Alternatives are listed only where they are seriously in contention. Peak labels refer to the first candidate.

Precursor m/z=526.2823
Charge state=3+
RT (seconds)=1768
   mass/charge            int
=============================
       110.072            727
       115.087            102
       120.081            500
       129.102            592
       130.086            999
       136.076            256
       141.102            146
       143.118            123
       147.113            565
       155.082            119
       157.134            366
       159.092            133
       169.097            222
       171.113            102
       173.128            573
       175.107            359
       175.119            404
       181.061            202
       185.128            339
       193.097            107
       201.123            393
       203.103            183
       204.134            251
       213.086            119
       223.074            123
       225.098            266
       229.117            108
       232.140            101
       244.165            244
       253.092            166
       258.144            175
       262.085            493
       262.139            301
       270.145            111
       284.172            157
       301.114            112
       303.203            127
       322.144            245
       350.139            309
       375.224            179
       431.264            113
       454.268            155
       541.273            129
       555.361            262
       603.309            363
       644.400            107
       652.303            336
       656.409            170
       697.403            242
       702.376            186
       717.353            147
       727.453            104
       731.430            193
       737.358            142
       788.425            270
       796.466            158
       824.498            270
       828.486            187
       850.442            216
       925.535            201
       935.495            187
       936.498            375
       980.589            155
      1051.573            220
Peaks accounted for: 147.113 = y1+ +K, 262.139 = y2+ +D, 375.224 = y3+ +I, 644.400 = y6+ +GLV, 731.430 = y7+ +S, 828.486 = y8+ +P, 925.535 = y9+ +P, 185.128 = b2+ +AL, 652.303 = b6+, 129.102 = y1-H2O+, 130.086 = y1-NH3+, 454.268 = y9-H2O++, 157.134 = a2+, 258.144 = int SGL, 110.072 = imm. H
Peptide call: ALDHSQPPSGLVIDK - almost certain, 99%
Mods: none
Molecular formula: C69H113N19O23
Precursor mass error: -0.4 ppm
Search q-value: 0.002
Neutral mass: 1575.825 Da
Order not shown by the fragments: A1-L2, D3-Q6, G10-V12

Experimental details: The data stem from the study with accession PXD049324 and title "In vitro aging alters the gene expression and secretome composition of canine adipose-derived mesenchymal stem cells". Sample: Canis lupus familiaris. Conditions of this sample: strain: adipose-derived mesenchymal stem cells; material: secretome (conditioned culture medium); health: healthy donor; medium: serum-free DMEM low glucose, 48 h; extract: TCA/deoxycholate protein precipitation, trypsin digest. The digestion used trypsin. Spectra were acquired on Q Exactive Plus.